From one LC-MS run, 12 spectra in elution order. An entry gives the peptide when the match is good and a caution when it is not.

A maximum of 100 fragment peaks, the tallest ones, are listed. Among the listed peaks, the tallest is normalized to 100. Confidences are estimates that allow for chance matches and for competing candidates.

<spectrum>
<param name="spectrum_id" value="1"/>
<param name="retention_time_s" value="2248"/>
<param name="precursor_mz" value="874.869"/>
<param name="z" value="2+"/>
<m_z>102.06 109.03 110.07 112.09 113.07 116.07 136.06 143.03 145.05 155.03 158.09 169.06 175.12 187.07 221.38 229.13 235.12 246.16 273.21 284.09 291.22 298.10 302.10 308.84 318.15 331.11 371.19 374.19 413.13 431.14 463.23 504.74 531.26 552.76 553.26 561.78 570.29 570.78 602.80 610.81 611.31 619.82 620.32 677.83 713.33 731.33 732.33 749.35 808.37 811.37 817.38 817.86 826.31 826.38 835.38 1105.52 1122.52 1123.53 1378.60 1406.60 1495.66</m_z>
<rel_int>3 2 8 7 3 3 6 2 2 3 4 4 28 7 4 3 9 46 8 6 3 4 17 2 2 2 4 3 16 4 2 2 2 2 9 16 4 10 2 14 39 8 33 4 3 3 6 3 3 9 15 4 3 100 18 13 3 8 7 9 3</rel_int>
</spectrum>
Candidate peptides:
- (+42.01)-S(+79.97)GEDVPHRAESSEAR | low
- (+42.01)-SGEDVPHRAES(+79.97)SEAR | very low
- (+42.01)-SGEDVPHRAESS(+79.97)EAR | very low
Protein match: 26S proteasome non-ATPase regulatory subunit 9 (Psmd9, Q9CR00)
Assignments, taking the likeliest candidate: 102.06 = imm. E, 110.07 = imm. H, 112.09 = imm. R-NH3, 158.09 = y1-NH3, 169.06 = b2-H3PO4, 175.12 = y1, 229.13 = y2-NH3, 246.16 = y2, 284.09 = internal GED-H2O, 298.10 = b3-H3PO4, 302.10 = internal GED, 413.13 = b4-H3PO4, 531.26 = y5-H2O, 570.29 = y10++, 610.81 = y11-H2O++, 619.82 = y11++, 731.33 = y7-H2O, 749.35 = y7

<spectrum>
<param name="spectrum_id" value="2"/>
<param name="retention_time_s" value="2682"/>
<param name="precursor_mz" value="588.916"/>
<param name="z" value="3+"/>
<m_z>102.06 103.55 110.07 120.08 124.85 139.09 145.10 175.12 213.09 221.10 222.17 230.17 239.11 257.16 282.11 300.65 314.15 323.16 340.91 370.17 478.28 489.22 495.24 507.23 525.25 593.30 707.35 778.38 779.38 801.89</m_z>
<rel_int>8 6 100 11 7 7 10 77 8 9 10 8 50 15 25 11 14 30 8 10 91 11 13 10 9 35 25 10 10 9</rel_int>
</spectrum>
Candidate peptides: no reliable match

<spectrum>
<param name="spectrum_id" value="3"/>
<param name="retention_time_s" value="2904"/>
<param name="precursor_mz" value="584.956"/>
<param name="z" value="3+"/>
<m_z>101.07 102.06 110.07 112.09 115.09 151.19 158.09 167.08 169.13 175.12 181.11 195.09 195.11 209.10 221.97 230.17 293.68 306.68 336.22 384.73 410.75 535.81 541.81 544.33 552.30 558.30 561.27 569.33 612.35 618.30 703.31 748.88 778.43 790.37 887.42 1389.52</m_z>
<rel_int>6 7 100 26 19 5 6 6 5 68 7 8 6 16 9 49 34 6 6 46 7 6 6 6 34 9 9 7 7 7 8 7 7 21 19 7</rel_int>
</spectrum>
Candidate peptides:
- (+229.16)-AERLS(+79.97)PPASSGSER | high
PTMs: a TMT 6/10/11-plex tag on the N-terminus and phosphorylation on S5; Theoretical neutral mass: 1751.8406 Da; Bonds covered: 4 of 13; Protein match: Carbohydrate-responsive element-binding protein (Mlxipl, Q99MZ3)
Assignments: 102.06 = imm. E, 112.09 = imm. R-NH3, 158.09 = y1-NH3, 175.12 = y1, 230.17 = cleaved tag, 293.68 = b3++, 384.73 = b5-H3PO4++, 552.30 = precursor-H3PO4+++, 569.33 = b3-NH3, 790.37 = y8, 887.42 = y9

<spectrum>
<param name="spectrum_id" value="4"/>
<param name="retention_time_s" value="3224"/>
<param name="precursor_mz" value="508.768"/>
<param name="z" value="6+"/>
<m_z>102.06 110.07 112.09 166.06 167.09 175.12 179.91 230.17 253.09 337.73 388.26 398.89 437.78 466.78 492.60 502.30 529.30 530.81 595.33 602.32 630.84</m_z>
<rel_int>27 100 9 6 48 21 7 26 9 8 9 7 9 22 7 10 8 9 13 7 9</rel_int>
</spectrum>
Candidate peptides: not identified

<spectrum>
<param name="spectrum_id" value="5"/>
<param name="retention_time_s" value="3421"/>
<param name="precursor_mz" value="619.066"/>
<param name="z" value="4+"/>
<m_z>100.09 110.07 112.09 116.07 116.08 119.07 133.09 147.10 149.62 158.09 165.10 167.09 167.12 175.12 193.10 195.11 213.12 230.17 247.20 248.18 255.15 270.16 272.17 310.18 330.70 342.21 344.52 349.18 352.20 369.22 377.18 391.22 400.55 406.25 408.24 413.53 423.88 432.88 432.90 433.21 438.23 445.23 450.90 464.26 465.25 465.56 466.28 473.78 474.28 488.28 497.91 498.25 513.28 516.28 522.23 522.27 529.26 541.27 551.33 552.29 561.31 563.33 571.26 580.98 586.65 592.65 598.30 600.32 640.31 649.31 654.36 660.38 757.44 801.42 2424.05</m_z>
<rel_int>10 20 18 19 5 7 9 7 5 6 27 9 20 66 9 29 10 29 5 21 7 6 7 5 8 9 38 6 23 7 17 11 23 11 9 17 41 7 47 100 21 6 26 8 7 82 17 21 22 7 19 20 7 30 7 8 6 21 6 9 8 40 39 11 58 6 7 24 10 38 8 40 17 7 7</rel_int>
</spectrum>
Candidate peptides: unknown

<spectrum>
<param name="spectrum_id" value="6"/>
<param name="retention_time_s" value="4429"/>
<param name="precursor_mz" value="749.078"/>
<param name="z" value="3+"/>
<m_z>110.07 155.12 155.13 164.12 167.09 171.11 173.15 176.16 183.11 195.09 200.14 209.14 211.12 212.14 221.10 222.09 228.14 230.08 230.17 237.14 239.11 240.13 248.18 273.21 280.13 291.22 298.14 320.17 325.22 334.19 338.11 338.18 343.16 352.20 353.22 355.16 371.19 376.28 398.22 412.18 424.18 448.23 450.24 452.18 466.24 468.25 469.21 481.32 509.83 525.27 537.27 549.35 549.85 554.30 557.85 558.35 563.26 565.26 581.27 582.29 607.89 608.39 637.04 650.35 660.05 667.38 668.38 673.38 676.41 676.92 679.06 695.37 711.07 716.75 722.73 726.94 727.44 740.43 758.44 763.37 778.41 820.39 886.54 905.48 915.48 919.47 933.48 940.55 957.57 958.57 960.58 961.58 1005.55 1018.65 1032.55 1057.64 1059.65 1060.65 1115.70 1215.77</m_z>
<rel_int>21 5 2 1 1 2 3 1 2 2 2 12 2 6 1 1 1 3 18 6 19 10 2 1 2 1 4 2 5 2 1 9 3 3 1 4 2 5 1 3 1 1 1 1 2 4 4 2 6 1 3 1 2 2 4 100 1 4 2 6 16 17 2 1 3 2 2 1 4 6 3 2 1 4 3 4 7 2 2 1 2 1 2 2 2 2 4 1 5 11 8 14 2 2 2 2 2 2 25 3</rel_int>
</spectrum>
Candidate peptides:
- (+229.16)-FC(+57.02)DGPLLPHTAYRISIR | very low
Assignments: 110.07 = imm. H, 230.17 = cleaved tag, 537.27 = b2, 919.47 = b6, 961.58 = y8-H2O, 1032.55 = b7

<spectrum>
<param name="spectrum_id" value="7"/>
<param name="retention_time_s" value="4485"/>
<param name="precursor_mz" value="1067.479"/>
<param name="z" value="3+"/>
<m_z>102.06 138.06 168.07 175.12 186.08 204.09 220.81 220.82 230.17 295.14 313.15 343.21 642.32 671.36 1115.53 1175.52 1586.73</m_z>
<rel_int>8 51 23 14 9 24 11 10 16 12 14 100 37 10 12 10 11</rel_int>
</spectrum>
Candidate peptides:
- (+229.16)-AASET(+79.97)ESLDQGSEPSQVSSETEPSDPAR | very low
- (+229.16)-AAS(+79.97)ETESLDQGSEPSQVSSETEPSDPAR | very low
- (+229.16)-AASETES(+79.97)LDQGSEPSQVSSETEPSDPAR | very low
Protein match: E3 ubiquitin-protein ligase HECW2 (Hecw2, Q6I6G8)
Assignments, taking the likeliest candidate: 102.06 = imm. E, 175.12 = y1, 230.17 = cleaved tag, 313.15 = y6-NH3++, 343.21 = y3, 642.32 = y6, 671.36 = b5-H3PO4, 1115.53 = b9-H3PO4, 1175.52 = y11, 1586.73 = y15

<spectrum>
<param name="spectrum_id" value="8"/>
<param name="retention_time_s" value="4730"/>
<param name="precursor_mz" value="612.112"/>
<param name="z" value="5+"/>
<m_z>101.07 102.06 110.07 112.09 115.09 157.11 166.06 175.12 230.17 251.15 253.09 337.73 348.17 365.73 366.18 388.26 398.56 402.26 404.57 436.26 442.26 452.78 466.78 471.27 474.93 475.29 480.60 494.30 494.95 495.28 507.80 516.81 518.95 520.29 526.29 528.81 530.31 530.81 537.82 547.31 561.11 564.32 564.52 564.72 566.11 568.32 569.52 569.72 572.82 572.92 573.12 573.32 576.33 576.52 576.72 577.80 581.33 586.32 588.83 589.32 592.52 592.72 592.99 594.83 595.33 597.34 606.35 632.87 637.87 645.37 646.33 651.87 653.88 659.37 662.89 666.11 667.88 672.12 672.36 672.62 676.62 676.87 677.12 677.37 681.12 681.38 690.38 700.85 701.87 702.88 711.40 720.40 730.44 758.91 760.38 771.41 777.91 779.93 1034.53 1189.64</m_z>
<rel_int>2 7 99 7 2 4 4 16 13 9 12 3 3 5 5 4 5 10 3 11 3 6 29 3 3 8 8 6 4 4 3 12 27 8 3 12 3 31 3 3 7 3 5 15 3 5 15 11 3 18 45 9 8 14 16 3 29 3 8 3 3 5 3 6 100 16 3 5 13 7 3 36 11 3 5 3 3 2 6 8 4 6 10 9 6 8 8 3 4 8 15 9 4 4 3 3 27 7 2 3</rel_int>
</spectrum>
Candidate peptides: not identified

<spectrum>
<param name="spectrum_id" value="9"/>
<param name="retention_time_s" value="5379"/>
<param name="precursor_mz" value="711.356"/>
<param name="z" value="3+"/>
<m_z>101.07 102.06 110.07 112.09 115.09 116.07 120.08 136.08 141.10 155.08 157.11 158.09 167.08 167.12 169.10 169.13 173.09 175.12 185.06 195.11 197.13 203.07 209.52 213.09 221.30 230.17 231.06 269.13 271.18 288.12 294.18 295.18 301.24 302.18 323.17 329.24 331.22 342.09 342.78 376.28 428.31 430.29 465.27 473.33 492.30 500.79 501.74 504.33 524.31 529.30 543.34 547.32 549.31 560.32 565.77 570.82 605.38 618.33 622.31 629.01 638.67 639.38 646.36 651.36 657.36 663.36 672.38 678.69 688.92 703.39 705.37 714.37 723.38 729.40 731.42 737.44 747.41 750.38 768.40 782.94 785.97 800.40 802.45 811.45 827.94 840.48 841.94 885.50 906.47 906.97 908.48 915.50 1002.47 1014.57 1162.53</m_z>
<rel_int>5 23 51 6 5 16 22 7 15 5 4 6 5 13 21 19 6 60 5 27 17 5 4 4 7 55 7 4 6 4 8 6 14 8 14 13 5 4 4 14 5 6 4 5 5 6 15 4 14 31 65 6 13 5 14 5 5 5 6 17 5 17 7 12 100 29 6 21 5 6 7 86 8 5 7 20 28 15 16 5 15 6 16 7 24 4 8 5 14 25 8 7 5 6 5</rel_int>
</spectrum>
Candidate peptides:
- (+229.16)-VVDEREQM(+15.99)AIS(+79.97)GGFIR | very high
PTMs: a TMT 6/10/11-plex tag on the N-terminus, oxidation on M8 and phosphorylation on S11; Theoretical neutral mass: 2131.0336 Da; Bonds covered: 7 of 15; Protein match: Synaptosomal-associated protein 25 (Snap25, P60879)
Assignments: 101.07 = imm. Q, 102.06 = imm. E, 112.09 = imm. R-NH3, 120.08 = imm. F, 157.11 = y1-H2O, 158.09 = y1-NH3, 175.12 = y1, 230.17 = cleaved tag, 271.18 = y2-NH3, 301.24 = a1, 329.24 = b1, 428.31 = b2, 492.30 = y4, 543.34 = b3, 549.31 = y5, 618.33 = y6-H3PO4, 672.38 = b4, 678.69 = precursor-H3PO4+++, 731.42 = y7-H3PO4, 800.40 = b13-H3PO4++, 802.45 = y8-H3PO4, 811.45 = b5-NH3

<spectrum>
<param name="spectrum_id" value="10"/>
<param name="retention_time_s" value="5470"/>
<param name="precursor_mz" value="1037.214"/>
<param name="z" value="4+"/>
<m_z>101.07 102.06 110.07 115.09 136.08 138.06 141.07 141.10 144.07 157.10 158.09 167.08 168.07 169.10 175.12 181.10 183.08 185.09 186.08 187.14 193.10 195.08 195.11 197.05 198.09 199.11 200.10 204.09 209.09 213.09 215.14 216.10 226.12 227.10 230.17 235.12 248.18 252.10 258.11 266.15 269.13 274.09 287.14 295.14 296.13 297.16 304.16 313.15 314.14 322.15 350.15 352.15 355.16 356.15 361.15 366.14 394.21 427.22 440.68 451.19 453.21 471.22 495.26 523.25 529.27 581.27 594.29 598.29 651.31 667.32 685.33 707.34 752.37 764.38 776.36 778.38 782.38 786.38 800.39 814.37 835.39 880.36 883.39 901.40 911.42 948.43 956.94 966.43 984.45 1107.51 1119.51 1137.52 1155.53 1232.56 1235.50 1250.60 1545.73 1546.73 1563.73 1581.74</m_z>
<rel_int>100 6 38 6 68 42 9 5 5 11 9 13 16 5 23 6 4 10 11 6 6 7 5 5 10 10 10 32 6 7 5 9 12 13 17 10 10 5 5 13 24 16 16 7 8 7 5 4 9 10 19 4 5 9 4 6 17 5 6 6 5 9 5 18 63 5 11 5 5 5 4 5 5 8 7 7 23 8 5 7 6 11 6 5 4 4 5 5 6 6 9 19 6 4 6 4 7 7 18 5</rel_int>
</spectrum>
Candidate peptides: none found

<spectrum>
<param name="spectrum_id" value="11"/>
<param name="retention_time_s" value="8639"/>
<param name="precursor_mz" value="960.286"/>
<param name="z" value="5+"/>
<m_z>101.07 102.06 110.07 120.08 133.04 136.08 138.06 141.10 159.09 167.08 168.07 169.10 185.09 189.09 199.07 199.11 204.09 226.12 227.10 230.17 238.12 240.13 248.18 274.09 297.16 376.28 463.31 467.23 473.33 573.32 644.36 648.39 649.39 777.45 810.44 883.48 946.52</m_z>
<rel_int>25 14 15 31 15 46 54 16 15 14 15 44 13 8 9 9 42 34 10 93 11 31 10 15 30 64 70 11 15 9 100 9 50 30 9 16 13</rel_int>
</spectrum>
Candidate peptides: no reliable match

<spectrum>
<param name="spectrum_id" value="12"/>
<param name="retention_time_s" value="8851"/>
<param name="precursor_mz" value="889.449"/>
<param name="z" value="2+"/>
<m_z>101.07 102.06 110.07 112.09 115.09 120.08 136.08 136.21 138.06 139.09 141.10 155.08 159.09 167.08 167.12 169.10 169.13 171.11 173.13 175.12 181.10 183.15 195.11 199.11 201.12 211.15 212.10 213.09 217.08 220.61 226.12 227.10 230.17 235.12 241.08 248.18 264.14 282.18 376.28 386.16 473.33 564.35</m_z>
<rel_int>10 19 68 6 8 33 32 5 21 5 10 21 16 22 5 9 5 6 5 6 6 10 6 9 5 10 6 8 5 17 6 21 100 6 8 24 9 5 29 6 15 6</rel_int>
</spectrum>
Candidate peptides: not identified

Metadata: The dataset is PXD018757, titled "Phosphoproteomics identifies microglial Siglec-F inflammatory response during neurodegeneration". Species of origin: Mus musculus. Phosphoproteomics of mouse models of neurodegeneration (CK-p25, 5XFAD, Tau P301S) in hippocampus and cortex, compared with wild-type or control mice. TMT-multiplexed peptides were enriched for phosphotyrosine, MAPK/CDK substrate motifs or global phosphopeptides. Recorded for this sample: method: TMT labelled, phosphopeptide enrichment, LC-MS/MS. For digestion, trypsin was used. Fragmented by HCD.